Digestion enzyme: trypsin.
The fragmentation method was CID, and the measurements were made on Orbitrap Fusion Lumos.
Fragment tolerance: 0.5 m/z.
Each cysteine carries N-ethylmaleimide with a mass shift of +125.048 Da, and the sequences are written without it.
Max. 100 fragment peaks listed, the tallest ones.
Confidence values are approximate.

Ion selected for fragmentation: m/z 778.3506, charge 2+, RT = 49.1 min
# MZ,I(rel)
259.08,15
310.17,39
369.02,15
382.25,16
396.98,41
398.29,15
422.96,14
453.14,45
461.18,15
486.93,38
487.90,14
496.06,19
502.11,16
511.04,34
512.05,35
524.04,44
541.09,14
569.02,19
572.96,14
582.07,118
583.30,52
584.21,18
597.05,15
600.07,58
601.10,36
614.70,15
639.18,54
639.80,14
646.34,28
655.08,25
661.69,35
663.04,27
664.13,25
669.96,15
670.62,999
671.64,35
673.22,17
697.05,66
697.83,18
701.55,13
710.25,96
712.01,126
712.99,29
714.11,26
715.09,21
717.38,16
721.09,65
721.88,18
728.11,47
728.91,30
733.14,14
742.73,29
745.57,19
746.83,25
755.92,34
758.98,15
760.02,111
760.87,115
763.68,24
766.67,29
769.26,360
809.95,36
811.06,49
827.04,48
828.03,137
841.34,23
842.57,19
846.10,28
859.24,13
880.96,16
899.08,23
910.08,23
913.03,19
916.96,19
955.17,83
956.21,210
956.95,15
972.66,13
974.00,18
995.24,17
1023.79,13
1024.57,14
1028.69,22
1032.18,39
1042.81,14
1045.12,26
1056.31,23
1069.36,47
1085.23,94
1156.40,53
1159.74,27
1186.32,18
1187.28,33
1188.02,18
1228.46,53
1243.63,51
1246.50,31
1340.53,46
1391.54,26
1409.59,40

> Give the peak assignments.
310.17 is y2 | 524.04 is y4 | 639.18 is y5 | 710.25 is y6 | 841.34 is y7 | 956.21 is y8 | 1085.23 is y9 | 1156.40 is y10 | 1243.63 is y11 | 1340.53 is y12 | 670.62 is y12(2+) | 600.07 is b7 | 846.10 is b9 | 1032.18 is b11 | 1246.50 is b13 | 1409.59 is b14 | 453.14 is b6-H2O | 582.07 is b7-H2O | 697.05 is b8-H2O | 828.03 is b9-H2O | 1228.46 is b13-H2O | 1391.54 is b14-H2O | 769.26 is parent-H2O(2+)

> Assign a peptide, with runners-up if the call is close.
GGTPSAEDMADTIYK (99%)

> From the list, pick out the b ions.
b7, b9, b11, b13 and b14.